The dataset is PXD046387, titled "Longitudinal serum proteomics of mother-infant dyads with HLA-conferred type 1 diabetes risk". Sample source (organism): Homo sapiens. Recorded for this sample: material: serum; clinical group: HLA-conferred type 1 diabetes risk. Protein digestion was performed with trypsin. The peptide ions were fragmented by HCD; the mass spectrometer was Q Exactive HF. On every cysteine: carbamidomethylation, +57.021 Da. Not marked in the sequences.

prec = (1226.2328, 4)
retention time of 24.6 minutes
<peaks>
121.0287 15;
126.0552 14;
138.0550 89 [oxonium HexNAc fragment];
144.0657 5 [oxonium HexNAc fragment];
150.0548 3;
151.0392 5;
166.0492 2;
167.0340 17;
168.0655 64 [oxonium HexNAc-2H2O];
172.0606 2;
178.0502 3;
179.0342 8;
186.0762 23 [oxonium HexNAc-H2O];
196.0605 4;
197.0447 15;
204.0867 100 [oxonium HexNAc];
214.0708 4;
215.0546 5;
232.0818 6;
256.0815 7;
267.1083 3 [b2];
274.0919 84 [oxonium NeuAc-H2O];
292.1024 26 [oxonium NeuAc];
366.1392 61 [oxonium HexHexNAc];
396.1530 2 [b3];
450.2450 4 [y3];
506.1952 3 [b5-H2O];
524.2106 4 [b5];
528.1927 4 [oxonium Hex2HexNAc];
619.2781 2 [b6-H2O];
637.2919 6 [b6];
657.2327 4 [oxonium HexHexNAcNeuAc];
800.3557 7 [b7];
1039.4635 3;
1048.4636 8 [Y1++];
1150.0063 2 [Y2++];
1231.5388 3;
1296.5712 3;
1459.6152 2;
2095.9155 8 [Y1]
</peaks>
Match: EHEGAIYPDNTTDFQR carrying about 3009 Da of N-glycan of unsettled composition - highly likely
Observed mass: 4900.902 Da